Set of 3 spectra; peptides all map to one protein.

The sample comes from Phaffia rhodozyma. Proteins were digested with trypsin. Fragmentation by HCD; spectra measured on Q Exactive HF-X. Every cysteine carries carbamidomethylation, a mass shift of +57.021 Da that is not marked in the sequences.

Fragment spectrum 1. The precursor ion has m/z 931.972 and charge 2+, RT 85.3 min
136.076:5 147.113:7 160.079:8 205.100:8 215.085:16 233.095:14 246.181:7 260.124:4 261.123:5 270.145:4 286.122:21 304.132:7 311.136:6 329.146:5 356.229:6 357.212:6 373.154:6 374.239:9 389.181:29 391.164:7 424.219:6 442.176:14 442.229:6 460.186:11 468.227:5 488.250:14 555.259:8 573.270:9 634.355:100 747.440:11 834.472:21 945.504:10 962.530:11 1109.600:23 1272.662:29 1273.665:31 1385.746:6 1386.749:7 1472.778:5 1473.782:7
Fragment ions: 136.076 immonium Y | 147.113 y1 | 205.100 a2 | 215.085 b2-H2O | 233.095 b2 | 246.181 y2 | 260.124 internal TAS | 261.123 internal PY | 286.122 b3-H2O | 304.132 b3 | 356.229 y3-H2O | 357.212 y3-NH3 | 373.154 b4-H2O | 374.239 y3 | 389.181 internal PYQ | 391.164 b4 | 460.186 b5-H2O | 488.250 internal PYQV | 573.270 b6-H2O | 634.355 y5 | 747.440 y6 | 834.472 y7 | 945.504 y8-NH3 | 962.530 y8 | 1109.600 y9 | 1272.662 y10 | 1273.665 y10 isotope | 1385.746 y11 | 1386.749 y11 isotope | 1472.778 y12 | 1473.782 y12 isotope
Peptide: MTASSIYFQSLPYQVK
P(correct): 99%
Competing matches: -

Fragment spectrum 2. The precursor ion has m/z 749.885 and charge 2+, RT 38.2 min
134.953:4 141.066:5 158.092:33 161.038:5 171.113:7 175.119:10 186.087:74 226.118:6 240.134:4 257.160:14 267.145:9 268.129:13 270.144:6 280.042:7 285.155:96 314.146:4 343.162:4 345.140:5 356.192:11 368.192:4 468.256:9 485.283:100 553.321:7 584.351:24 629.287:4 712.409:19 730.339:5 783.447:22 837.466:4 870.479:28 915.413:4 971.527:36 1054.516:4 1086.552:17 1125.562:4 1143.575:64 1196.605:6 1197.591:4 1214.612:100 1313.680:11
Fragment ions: 158.092 a2 | 171.113 internal AV | 175.119 y1 | 186.087 b2 | 257.160 a3 | 267.145 b3-H2O | 268.129 b3-NH3 | 285.155 b3 | 343.162 internal VAGD | 345.140 internal AGDT | 356.192 b4 | 468.256 y5-NH3 | 485.283 y5 | 584.351 y6 | 629.287 b7 | 712.409 y7 | 783.447 y8 | 870.479 y9 | 915.413 b10 | 971.527 y10 | 1086.552 y11 | 1125.562 y12-H2O | 1143.575 y12 | 1196.605 y13-H2O | 1197.591 y13-NH3 | 1214.612 y13 | 1313.680 y14
Peptide: NAVAGDTSAQVPGGVR
P(correct): 99%
Competing matches: -

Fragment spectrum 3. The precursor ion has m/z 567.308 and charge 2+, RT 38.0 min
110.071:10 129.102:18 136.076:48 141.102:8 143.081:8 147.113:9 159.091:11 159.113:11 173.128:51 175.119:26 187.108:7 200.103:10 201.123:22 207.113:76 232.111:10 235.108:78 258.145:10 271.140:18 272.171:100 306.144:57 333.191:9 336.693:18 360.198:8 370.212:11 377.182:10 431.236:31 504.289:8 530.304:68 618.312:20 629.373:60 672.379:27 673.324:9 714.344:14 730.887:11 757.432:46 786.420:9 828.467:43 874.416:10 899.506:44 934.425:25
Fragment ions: 136.076 immonium Y | 143.081 internal AA | 175.119 y1 | 200.103 internal AQ | 207.113 a2 | 235.108 b2 | 271.140 internal AAQ | 306.144 b3 | 360.198 y3 | 377.182 b4 | 431.236 y4 | 530.304 y5 | 629.373 y6 | 757.432 y7 | 828.467 y8 | 899.506 y9
Peptide: AYAAQVVANAR
P(correct): 99%
Competing matches: -

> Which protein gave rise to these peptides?
Serine hydroxymethyltransferase (A0A0F7SJC7).

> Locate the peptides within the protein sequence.
MTASSIYFQSLPYQVK (185-200), AYAAQVVANAR (340-350), NAVAGDTSAQVPGGVR (403-418).

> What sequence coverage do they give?
Coverage = 43/507 residues = 8%.